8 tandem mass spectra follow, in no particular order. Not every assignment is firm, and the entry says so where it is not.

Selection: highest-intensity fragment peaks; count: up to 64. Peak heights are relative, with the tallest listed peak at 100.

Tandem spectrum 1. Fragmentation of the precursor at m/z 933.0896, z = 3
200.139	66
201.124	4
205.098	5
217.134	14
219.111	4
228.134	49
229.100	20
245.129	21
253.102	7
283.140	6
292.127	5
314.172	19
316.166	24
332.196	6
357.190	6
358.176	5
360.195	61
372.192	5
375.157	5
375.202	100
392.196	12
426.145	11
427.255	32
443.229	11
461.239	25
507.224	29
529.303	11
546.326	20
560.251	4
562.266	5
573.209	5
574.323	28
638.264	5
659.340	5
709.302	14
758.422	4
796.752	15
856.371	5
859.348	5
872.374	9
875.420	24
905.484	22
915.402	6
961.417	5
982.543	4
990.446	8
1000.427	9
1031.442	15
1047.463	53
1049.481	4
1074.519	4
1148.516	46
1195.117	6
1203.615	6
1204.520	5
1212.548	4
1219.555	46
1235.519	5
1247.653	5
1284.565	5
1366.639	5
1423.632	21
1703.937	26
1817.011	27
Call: NLFPFFDMAYQGFATGDTDRDAQAV
Confidence in the match: high, 90%
Alternatives: none found
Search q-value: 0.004
Protein: Aspartate aminotransferase (NEMVEDRAFT_v1g86861, A7RMR5)
Precursor neutral mass: 2796.247 Da
Peptide ends: one end was not made by the enzyme
Order taken from the database: N1-L2, P4-Q11, G12-F13, T18-D19, R20-V25
What each peak is:
b3	375.202
a2	200.139
y10	1047.463
b2	228.134
y11	1148.516
y12	1219.555
internal-PFFD	507.224
y8	875.420
y14	1423.632
internal-FP	245.129
internal-FP-CO	217.134
internal-PFFDMA	709.302
internal-FPF	392.196
y9	990.446
b3-H2O	357.190
b3-NH3	358.176
internal-GF	205.098
y6	659.340
internal-YQ	292.127
internal-PFFDM	638.264
internal-FA	219.111

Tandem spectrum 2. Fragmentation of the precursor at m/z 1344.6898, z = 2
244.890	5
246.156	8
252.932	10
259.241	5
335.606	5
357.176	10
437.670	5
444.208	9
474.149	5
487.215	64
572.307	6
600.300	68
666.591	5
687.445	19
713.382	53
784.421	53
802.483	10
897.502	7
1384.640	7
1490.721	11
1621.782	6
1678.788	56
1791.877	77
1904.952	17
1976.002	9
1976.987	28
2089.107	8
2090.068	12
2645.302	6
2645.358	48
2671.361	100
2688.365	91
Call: [Carbamyl]-SLQDIIAILGMDELSEDDKLTVAR
Confidence in the match: very low, 35%
Alternatives: none found
Precursor neutral mass: 2687.365 Da
What each peak is:
prec	2688.365
y16	1791.877
b5	600.300
b4	487.215
y15	1678.788
b7	784.421
b6	713.382
y6	687.445
y17	1904.952
y13	1490.721
internal-LQD	357.176
y7	802.483
y18	1976.002
y19	2089.107
y2	246.156
b8	897.502
y14	1621.782
a5	572.307

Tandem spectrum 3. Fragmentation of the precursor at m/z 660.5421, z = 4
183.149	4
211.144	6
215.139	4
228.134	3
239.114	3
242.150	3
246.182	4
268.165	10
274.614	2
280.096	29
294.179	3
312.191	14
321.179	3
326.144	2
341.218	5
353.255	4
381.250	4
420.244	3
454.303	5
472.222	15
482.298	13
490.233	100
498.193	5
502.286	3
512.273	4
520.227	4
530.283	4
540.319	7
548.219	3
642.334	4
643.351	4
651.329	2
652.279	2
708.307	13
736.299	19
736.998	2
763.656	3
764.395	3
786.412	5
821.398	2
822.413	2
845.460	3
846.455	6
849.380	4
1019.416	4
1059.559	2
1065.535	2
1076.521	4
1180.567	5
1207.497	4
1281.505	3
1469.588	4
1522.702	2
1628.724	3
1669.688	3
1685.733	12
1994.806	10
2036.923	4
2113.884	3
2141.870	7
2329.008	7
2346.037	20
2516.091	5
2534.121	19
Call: no reliable match
Precursor neutral mass: 2638.139 Da

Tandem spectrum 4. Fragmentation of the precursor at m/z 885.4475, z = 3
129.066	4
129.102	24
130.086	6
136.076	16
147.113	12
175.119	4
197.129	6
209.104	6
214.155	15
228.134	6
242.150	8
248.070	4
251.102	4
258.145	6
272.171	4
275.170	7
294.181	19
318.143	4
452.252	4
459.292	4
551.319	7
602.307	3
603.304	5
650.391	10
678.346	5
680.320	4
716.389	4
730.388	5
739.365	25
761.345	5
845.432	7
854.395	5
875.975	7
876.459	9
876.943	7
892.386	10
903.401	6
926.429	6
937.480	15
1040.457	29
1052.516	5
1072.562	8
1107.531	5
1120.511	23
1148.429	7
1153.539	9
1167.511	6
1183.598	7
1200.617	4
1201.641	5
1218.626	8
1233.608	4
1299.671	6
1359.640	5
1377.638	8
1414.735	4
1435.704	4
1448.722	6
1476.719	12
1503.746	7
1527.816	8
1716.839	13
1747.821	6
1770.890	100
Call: VREFMLAEIEHFVDPTDKSHPR via the M+1 peak
Confidence in the match: high, 85%
Alternatives: none found
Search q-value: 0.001
Protein: Glycine--tRNA ligase (NEMVEDRAFT_v1g162025, A7RRU7)
Precursor neutral mass: 2653.321 Da (M+1 peak)
Order taken from the database: V1-E10, F12-V13, P15-H20
What each peak is:
y8	937.480
b14	1716.839
b10	1218.626
b9-NH3	1072.562
y9	1052.516
b11++	678.346
y1	175.119
y2	272.171
y12	1435.704
b10-H2O	1200.617

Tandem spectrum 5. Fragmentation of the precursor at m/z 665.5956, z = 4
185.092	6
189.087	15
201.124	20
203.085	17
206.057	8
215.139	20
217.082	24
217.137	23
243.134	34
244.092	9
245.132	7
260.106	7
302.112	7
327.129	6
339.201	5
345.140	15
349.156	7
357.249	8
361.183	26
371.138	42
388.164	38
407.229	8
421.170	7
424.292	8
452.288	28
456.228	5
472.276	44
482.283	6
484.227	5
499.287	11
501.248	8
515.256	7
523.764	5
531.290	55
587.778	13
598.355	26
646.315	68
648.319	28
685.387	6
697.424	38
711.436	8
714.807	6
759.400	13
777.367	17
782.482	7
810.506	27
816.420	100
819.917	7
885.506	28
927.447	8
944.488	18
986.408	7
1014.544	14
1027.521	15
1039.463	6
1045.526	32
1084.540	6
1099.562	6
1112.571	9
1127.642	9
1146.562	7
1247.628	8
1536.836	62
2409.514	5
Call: VDKGVVVLAGTDAGETTTQGLDGLGER via the M+1 peak
Confidence in the match: very high, 99%
Alternatives: none found
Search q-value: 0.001
Protein: Fructose-bisphosphate aldolase (NEMVEDRAFT_v1g244812, A7SF13)
Precursor neutral mass: 2658.353 Da (M+1 peak)
Order taken from the database: V1-V5, A9-E15, T18-Q19, G23-L24, G25-R27
What each peak is:
y8	816.420
y6	646.315
y5	531.290
b7	697.424
y10	1045.526
b8	810.506
b6	598.355
y3	361.183
internal-TD	217.082
internal-AGTD	345.140
internal-TD-CO	189.087
y10-H2O	1027.521
y7	759.400
b5	499.287
internal-DAG	244.092
y9-NH3	927.447
y12	1247.628
b23-NH3++	1084.540

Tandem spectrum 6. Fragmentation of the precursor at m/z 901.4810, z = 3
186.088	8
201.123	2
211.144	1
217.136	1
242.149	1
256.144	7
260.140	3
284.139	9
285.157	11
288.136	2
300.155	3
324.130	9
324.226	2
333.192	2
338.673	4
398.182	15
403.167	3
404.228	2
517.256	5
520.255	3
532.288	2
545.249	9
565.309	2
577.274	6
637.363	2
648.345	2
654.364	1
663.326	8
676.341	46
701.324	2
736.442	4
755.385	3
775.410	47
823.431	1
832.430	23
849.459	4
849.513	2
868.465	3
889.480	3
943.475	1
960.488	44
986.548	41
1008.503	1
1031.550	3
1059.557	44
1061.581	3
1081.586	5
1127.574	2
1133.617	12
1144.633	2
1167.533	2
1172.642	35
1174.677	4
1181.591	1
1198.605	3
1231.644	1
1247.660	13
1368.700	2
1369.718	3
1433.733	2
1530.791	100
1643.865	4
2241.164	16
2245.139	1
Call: [Carbamidomethyl]-HEPVGVVGQVIPWNFPLLMQAWK
Confidence in the match: low, 60%
Alternatives: H[Carbamidomethyl]EPVGVVGQVIPWNFPLLMQAWK, very low, 15%
Too few site-determining ions to place the modification firmly.
Precursor neutral mass: 2701.421 Da
What each peak is (top candidate):
y12	1530.791
b7	775.410
b6	676.341
b10	1059.557
b9	960.488
y8	986.548
b11	1172.642
b8	832.430
internal-PWN	398.182
y10	1247.660
y9	1133.617
internal-VGQ	285.157
internal-PW	284.139
b2	324.130
internal-PWNF	545.249
internal-GQ	186.088
y5	663.326
internal-PW-CO	256.144
b5	577.274
b6++	338.673
y13	1643.865
b4	520.255
internal-PWNFPL	755.385
b3-H2O	403.167
a6	648.345
y11	1433.733
y3	404.228
internal-PLL	324.226
y4	532.288
y2	333.192
internal-PLLMQA	654.364
internal-IP	211.144

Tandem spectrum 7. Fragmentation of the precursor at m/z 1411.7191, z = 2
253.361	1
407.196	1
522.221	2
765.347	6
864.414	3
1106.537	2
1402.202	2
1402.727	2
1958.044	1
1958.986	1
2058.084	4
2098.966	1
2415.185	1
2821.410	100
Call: VSIVLGDEVFREELEEIVGSVDMEK via the M+1 peak
Confidence in the match: low, 60%
Alternatives: none found
Precursor neutral mass: 2821.424 Da (M+1 peak)
What each peak is:
prec	2821.410
y7	765.347
y8	864.414
prec-H2O++	1402.202
y10	1106.537
y4	522.221
y3	407.196

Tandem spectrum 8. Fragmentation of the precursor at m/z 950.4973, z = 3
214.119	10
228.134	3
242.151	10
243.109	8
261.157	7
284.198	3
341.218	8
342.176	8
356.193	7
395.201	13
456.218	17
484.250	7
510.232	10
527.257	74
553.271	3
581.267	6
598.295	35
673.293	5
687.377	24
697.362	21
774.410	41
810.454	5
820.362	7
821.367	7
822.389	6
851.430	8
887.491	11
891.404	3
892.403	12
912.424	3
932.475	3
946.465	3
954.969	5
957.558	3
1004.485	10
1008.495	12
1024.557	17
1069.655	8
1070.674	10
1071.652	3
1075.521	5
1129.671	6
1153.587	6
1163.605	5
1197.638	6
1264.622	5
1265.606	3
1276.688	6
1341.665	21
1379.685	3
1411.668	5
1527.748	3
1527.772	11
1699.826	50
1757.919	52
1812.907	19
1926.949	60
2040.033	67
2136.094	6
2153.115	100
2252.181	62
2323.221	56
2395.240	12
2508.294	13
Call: [Carbamyl]-GIQNAAVLLNLGDSVTTDHISPAGSISR
Confidence in the match: moderate, 75%
Alternatives: none found
Precursor neutral mass: 2848.470 Da
What each peak is:
y21	2153.115
b5	527.257
y20	2040.033
y22	2252.181
y19	1926.949
y23	2323.221
y17	1699.826
y8	774.410
b6	598.295
y7	687.377
b7	697.362
y13	1341.665
y18	1812.907
y10	1024.557
b4	456.218
y25	2508.294
y9	887.491
y15	1527.772
b2	214.119
internal-IQ	242.151
b5-NH3	510.232
internal-QN	243.109
internal-LLN	341.218
b3	342.176
internal-IQN	356.193
b6-NH3	581.267
y21-NH3	2136.094
y24++	1197.638
b8	810.454
y19-H2O++	954.969
internal-LN	228.134
internal-AVL	284.198

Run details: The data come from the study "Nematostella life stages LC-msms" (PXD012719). Sample origin: Nematostella vectensis. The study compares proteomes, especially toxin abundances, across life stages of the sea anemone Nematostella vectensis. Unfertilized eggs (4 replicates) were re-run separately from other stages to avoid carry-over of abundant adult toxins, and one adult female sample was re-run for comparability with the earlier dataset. Cleaved with trypsin. MS used: Q Exactive. Processing: isotope clusters collapsed and converted to charge 1; other peaks left as measured.